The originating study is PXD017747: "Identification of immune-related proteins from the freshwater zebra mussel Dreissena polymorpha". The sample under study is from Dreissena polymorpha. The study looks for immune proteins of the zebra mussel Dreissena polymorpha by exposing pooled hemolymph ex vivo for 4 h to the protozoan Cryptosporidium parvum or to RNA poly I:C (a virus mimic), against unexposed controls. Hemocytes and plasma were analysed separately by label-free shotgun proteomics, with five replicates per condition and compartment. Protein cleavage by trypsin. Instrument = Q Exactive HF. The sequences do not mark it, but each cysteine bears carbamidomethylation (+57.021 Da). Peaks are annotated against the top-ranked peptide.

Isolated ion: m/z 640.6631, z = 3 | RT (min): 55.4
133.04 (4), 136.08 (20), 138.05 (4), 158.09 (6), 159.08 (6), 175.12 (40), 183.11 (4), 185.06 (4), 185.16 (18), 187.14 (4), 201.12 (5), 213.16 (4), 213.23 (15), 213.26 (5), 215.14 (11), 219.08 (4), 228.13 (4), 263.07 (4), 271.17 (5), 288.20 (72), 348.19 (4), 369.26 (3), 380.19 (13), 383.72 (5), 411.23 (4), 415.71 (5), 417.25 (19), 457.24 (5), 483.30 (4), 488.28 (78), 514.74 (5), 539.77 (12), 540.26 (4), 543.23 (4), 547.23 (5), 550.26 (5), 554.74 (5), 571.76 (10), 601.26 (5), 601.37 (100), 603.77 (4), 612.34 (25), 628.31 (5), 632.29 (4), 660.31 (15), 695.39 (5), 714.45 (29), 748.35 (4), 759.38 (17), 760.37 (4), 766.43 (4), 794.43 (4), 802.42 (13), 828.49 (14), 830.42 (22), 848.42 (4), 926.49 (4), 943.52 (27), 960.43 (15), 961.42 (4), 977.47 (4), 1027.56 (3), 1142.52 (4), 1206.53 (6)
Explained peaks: 175.12 [y1], 288.20 [y2], 417.25 [y3], 488.28 [y4], 601.37 [y5], 714.45 [y6], 828.49 [y7], 943.52 [y8], 213.16 [b2], 369.26 [b3], 483.30 [b4], 612.34 [b5], 759.38 [b6], 380.19 [b6++], 830.42 [b7], 415.71 [b7++], 977.47 [b8], 1206.53 [b10], 603.77 [b10++], 660.31 [b11++], 158.09 [y1-NH3], 271.17 [y2-NH3], 926.49 [y8-NH3], 695.39 [b6-CH4SO], 960.43 [b8-NH3], 1142.52 [b10-CH4SO], 185.16 [a2], 802.42 [a7], 219.08 [int. M[+15.9949]A], 228.13 [int. NL], 263.07 [int. M[+15.9949]D], 547.23 [int. RNEM[+15.9949]]
Proposed sequence: VLRNEM[+15.9949]AM[+15.9949]DNLLAEIR 0.99
Mods: oxidation on M6 and oxidation on M8; Calculated monoisotopic mass: 1918.9605 Da; Mass error: +3.6 ppm; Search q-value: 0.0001